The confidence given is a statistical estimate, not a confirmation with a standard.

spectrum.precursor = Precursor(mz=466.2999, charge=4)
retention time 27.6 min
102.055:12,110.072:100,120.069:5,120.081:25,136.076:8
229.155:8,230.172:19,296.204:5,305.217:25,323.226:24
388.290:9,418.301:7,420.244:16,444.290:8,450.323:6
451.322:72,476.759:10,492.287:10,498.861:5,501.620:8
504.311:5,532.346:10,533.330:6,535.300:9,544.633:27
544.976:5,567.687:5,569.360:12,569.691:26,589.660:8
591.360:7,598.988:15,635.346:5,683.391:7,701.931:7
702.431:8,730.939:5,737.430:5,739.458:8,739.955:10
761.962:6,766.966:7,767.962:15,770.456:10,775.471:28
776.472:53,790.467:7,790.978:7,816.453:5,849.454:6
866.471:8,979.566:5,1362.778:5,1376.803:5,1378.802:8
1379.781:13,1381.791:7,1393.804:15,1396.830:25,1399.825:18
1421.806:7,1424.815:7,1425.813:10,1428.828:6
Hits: {"[+304.2071]-RFEELK[+304.2071]K[+304.2071]": "fairly high, 95%"}
Chemical formula: C67[13C]21H147N15[15N]6O21; Calculated mass: 1861.1607 Da; Precursor error: +5.2 ppm; Intensity explained: 20%; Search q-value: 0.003
Peak identities: y1 at 451.322, y3++ at 498.861, b3 at 737.430, b4 at 866.471, b5 at 979.566, b2-NH3 at 591.360, b4-NH3 at 849.454, imm. E at 102.055, imm. F at 120.081, intact tag at 305.217

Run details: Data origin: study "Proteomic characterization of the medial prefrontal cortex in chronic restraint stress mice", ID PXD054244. Taxon: Mus musculus. Sample conditions: material: medial prefrontal cortex. The peptides result from digestion with trypsin. Spectrometer: Orbitrap Fusion Lumos.